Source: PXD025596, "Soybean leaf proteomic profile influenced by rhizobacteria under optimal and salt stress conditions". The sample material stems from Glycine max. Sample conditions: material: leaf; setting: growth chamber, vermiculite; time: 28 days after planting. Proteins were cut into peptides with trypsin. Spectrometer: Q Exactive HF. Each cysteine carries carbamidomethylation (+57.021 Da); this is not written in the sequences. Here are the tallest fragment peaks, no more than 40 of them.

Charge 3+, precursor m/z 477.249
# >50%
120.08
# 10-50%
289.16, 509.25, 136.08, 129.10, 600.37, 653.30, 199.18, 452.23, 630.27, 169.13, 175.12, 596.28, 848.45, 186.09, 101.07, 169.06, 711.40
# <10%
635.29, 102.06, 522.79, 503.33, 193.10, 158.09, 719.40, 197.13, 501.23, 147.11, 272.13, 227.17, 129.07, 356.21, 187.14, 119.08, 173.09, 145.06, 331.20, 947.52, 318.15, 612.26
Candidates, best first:
#1 GQAEPVETDSLKR, firm
Formula: C59H100N18O23
Theoretical neutral mass: 1428.7209 Da
Bond coverage: 7 of 12
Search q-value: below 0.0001
Order not shown by the fragments: G1-Q2, A3-E4, T8-D9, S10-K12
Peak assignments: immonium Q 101.07 | immonium E 102.06 | a2 158.09 | b2-NH3 169.06 | y1 175.12 | b2 186.09 | y4 503.33 | y9++ 522.79 | y6 719.40 | y7 848.45 | y8 947.52
Likely co-fragmented peptide: KQEDEFGSGYGGR [z=3] - y3 289.16 | y4 452.23 | b4 501.23 | y5 509.25 | y6 596.28 | b5 630.27 | y7 653.30